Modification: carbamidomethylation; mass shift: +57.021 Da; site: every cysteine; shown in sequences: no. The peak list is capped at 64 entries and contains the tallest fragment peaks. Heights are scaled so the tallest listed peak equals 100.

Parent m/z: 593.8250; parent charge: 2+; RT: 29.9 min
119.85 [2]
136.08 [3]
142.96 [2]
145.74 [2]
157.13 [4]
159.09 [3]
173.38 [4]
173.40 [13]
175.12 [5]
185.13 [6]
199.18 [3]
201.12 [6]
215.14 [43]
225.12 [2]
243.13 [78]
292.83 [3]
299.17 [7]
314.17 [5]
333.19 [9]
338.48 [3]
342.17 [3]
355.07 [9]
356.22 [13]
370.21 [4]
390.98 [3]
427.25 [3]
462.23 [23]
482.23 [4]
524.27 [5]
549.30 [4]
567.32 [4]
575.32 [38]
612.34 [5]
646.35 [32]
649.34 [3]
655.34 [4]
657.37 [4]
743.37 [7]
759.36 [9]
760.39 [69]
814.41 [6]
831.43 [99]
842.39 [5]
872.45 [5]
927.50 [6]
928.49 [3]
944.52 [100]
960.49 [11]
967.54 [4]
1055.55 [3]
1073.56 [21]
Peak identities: 175.12 is y1 +R | 333.19 is y3 +SA | 462.23 is y4 +E | 575.32 is y5 +I | 646.35 is y6 +A | 760.39 is y7 +N | 831.43 is y8 +A | 944.52 is y9 +I | 1073.56 is y10 +E | 243.13 is b2 +IE | 356.22 is b3 +I | 427.25 is b4 +A | 612.34 is b6 +NA | 743.37 is y7-17 | 814.41 is y8-17 | 927.50 is y9-17 | 1055.55 is y10-18 | 225.12 is b2-18 | 524.27 is b5-17 | 215.14 is a2 | 157.13 is IA-28 internal | 185.13 is IA internal | 299.17 is IAN internal | 314.17 is EIA internal | 370.21 is IANA internal
Putative IDs:
#1 IEIANAIESAR (confidence 0.99)
PTMs: none
Calculated mass: 1185.6354 Da
Mass error: +0.1 ppm
From protein: Transcription elongation factor GreA (greA, A0A0D8FW35)
Location: 30-40
Species: Ferrimicrobium acidiphilum

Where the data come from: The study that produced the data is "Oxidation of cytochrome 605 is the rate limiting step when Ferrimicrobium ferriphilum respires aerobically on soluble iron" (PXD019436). Taxonomy: Ferrimicrobium acidiphilum DSM 19497. Conditions of this sample: run type: fraction series; strain: DSM 19497; material: cells; fraction: basic reverse phase fraction 08. The protein sample was treated with trypsin for digestion. The instrument in this experiment was Orbitrap Fusion; ions were fragmented by HCD.